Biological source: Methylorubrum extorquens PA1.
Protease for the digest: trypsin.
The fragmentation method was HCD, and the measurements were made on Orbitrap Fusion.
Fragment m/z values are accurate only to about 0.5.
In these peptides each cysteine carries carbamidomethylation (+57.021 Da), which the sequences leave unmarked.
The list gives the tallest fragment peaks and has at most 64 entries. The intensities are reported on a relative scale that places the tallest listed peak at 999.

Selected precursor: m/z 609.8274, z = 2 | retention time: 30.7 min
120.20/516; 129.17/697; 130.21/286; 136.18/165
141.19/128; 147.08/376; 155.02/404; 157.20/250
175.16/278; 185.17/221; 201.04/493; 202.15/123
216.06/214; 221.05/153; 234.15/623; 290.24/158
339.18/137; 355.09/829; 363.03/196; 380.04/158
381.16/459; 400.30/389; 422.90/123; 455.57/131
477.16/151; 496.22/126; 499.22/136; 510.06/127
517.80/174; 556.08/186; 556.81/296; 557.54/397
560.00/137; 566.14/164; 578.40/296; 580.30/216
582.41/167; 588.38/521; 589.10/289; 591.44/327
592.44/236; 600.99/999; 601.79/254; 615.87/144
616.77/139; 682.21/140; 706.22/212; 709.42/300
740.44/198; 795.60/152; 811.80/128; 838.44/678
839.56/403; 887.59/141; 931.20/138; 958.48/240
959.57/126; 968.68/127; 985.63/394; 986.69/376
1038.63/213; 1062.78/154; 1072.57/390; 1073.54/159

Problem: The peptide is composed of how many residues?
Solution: Residue count: 11.

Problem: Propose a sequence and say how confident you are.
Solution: RPEIAAAEFSK
Confidence in the match: almost certain

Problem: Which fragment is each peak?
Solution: {"precursor-18^2+": 600.99, "a_3 or b_7^2+": 355.09, "a_1 or y_1-18": 129.17, "b_8": 838.44, "y_2": 234.15, "immonium F": 120.20, "y_3": 381.16, "b_8 isotope": 839.56, "b_9": 985.63, "b_10": 1072.57, "y_1": 147.08, "b_7": 709.42, "b_10 isotope": 1073.54, "b_4": 496.22}

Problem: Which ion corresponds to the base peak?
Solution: Peak m/z 600.99 -> precursor-18^2+: the whole peptide after loss of water.

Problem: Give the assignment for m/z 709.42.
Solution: At m/z 709.42: b_7, corresponding to the first 7 residues (RPEIAAA), charge 1+.